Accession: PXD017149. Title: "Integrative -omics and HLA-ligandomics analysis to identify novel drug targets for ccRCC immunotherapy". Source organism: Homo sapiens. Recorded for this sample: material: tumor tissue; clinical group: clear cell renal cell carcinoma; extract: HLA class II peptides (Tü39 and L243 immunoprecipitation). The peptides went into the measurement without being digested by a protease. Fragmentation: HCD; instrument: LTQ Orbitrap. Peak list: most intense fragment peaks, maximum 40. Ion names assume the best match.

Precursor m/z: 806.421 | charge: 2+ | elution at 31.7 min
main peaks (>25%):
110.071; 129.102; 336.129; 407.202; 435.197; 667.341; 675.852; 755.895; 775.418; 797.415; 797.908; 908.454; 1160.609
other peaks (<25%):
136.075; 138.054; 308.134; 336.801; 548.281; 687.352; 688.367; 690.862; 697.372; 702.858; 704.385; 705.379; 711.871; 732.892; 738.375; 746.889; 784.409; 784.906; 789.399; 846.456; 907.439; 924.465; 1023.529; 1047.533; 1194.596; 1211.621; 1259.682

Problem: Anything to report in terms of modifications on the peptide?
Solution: Yes, this peptide has cyclisation to pyroglutamate on the N-terminus.

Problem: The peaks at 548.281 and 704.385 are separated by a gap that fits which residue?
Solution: Here the gap is 156.104, a match for arginine (R) with its residue mass of 156.101.

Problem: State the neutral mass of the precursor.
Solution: It is 1610.827 Da, since (m/z − 1.00728) × 2 gives that value.

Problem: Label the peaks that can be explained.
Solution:
- 110.07: imm. H
- 136.08: imm. Y
- 308.13: a3
- 336.13: b3
- 407.20: a4
- 435.20: b4
- 548.28: b5
- 667.34: b12-NH3(2+)
- 675.85: b12(2+)
- 687.35: b6-NH3
- 688.37: y7
- 702.86: b13-NH3(2+)
- 704.39: b6
- 738.38: b14-NH3(2+)
- 746.89: b14(2+)
- 797.42: parent-H2O(2+)
- 797.91: parent-NH3(2+)
- 907.44: b8-NH3
- 908.45: y9
- 924.47: b8
- 1023.53: b9
- 1047.53: y10-NH3
- 1160.61: y11-NH3
- 1194.60: b11
- 1259.68: y12-NH3

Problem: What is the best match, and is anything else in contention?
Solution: [Gln->pyro-Glu]-QSHVIRGYVGNRAAT (99%)

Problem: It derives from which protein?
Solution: Pyridoxal kinase (PDXK, O00764), residues 11 to 25.

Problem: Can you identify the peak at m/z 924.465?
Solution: m/z: 924.465 | Ion: b8 | Description: the first 8 residues (QSHVIRGY), charge 1+